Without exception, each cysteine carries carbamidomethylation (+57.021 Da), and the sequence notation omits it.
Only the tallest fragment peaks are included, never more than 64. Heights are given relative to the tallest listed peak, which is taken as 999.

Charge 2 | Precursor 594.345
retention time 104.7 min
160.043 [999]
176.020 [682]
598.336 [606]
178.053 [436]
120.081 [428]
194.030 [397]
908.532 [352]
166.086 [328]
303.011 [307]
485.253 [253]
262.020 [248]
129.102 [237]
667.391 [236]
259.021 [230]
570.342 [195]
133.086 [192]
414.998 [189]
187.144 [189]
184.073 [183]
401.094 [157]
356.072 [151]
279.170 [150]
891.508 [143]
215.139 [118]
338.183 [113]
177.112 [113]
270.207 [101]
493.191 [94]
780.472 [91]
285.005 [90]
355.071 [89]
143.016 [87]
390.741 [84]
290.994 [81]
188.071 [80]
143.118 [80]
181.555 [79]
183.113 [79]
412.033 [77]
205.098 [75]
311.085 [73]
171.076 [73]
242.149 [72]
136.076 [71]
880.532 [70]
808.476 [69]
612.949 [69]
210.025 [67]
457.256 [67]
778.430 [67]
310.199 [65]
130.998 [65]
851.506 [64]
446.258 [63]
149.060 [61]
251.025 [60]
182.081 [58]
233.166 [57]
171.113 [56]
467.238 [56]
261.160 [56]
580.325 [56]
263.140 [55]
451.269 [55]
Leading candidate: FLSHIPITLF (99%)
Intensity explained: 26%
Bond coverage: 6 of 9
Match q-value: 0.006
Source protein: Sigma intracellular receptor 2 (TMEM97, Q5BJF2)
Location: 18-27
Species: Homo sapiens
Order not shown by the fragments: F1-L2, S3-H4, P6-I7
Fragment matches: 120.081 imm(F), 166.086 y1, 233.166 a2, 261.160 b2, 279.170 y2, 338.183 LSH internal, 446.258 b8-H2O 2+, 451.269 LSHI internal, 457.256 a4, 467.238 b4-H2O, 485.253 b4, 570.342 a5, 580.325 b5-H2O, 598.336 b5, 808.476 b7, 891.508 b8-H2O

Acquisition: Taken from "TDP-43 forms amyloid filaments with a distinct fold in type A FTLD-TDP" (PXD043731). Taxon: Homo sapiens. Sarkosyl-insoluble, pronase-treated TDP-43 filaments dissolved in HFIP, reduced, alkylated, chymotrypsin-digested, STAGE-tip fractionated; nanoLC C18 (HSS T3) on Orbitrap Eclipse, DDA HCD MS2. The digestion used chymotrypsin. Instrument and fragmentation method: Orbitrap Eclipse, HCD.